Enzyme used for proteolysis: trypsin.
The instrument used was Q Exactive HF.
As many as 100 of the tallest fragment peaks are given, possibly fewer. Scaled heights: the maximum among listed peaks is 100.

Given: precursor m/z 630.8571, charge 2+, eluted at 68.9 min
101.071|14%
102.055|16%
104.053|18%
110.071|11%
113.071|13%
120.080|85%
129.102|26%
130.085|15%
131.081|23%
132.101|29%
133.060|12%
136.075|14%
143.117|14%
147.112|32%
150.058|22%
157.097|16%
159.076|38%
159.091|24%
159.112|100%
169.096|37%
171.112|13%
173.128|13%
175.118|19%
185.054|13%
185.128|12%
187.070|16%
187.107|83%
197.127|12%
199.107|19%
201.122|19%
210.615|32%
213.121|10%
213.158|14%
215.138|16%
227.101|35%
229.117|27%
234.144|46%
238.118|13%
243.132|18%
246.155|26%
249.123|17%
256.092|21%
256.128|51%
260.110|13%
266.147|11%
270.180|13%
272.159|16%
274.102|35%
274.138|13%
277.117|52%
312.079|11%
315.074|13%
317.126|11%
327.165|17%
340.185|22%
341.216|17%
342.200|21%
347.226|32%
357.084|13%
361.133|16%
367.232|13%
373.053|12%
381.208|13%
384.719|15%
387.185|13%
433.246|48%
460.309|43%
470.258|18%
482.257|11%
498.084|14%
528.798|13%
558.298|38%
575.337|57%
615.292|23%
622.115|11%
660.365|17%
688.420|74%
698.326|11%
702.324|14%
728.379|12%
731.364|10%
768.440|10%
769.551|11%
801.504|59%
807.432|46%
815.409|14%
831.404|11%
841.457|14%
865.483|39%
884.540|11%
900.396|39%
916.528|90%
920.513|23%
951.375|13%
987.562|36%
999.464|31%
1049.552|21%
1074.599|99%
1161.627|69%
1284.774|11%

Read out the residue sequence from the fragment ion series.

In neutral form, the 2+ precursor at m/z 630.8571 has a mass of 1259.700 Da.

y ladder, starting at 19.018 for water plus a proton, read from the C-terminus:
y1 147.112: +128.094 = K
y2 234.144: +87.032 = S
y3 347.226: +113.082 = L/I
y4 460.309: +113.083 = L/I
y5 575.337: +115.028 = D
y6 688.420: +113.083 = L/I
y7 801.504: +113.084 = L/I
y8 916.528: +115.024 = D
y9 987.562: +71.034 = A
y10 1074.599: +87.037 = S
y11 1161.627: +87.028 = S
MH+ minus the last y ion: 99.08 = V

b ions read from the N-terminal end; the starting point is a proton (1.007):
b2 187.107: +186.100 = a gap that fits S + V (order open)
b3 274.138: +87.031 = S

The peptide in the match is VSSADLLDILSK, at 1259.697 Da by calculation. Caveat: nothing in these steps tells L from I.

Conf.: 99%
Peak assignments:
129.10,y1-H2O+
130.09,y1-NH3+
147.11,y1+
159.11,a2+
169.10,b2-H2O+
187.11,b2+
234.14,y2+
256.09,internal SAD-H2O
256.13,b3-H2O+
274.10,internal SAD
274.14,b3+
327.17,b4-H2O+
342.20,internal DLL
347.23,y3+
361.13,internal SSAD
387.19,internal SADL
460.31,y4+
528.80,y10-H2O++
575.34,y5+
688.42,y6+
801.50,y7+
916.53,y8+
987.56,y9+
1074.60,y10+
1161.63,y11+